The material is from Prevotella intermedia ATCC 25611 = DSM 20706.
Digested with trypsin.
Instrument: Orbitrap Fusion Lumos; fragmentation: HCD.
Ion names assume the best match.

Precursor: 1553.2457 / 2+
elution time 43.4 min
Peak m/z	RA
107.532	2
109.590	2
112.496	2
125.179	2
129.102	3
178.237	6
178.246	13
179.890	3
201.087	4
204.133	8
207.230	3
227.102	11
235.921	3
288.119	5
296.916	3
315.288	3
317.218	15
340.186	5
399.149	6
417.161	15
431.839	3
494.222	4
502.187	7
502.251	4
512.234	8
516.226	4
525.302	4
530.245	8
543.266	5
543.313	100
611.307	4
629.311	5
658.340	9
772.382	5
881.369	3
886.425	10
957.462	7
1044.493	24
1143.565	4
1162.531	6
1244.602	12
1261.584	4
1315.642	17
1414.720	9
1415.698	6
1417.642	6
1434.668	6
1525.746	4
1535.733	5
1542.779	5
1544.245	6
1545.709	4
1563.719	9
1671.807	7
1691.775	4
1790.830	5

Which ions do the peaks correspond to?
204.133: y2 +GK
317.218: y3 +I
543.313: y5 +PE
658.340: y6 +D
772.382: y7 +N
886.425: y8 +N
957.462: y9 +A
1044.493: y10 +S
1143.565: y11 +V
1244.602: y12 +T
1315.642: y13 +A
1414.720: y14 +V
1542.779: y15 +Q
1671.807: y16 +E
288.119: b3 +ESA
417.161: b4 +E
530.245: b5 +I
629.311: b6 +V
1434.668: b13
1563.719: b14 +E
1691.775: b15 +Q
1790.830: b16 +V
129.102: y1-H2O
525.302: y5-H2O
1525.746: y15-NH3
399.149: b4-H2O
512.234: b5-H2O
611.307: b6-H2O
1417.642: b13-NH3
1545.709: b14-H2O
502.251: a5
1544.245: p-H2O++
201.087: int AE
227.102: int PE
340.186: int PEI

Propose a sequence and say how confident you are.
ESAEIVGDNYDKIEQVATVSANNDPEIGK
Estimated confidence: secure, 99%

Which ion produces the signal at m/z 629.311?
The ion b6 accounts for m/z 629.311: the first 6 residues (ESAEIV), charge 1+.